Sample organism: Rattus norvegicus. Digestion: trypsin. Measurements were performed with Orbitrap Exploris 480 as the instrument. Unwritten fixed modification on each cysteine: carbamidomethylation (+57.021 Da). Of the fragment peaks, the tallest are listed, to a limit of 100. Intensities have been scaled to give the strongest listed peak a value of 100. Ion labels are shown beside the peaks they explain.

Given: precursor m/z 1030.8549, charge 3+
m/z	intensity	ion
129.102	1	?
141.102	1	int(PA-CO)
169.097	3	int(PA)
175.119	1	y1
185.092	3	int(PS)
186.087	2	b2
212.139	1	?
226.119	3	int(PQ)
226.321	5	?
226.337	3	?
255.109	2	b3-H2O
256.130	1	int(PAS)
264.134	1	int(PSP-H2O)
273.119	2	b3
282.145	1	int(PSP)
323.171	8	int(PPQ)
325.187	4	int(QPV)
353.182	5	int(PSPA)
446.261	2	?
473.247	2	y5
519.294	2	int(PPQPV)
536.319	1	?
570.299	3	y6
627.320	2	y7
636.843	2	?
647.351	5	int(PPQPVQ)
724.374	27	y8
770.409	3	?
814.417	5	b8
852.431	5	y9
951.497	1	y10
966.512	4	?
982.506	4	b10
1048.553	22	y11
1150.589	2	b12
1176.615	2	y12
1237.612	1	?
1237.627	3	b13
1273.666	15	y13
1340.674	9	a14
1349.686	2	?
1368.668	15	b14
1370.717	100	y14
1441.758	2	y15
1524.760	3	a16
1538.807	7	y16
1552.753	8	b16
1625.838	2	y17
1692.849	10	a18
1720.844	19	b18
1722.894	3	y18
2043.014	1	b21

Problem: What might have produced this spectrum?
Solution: ANSVQASRPAPASMPSPAPPQPVQPGPPGGSR
Certainty: 99%

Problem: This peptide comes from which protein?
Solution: Rabphilin-3A (Rph3a, P47709), residues 272 to 303.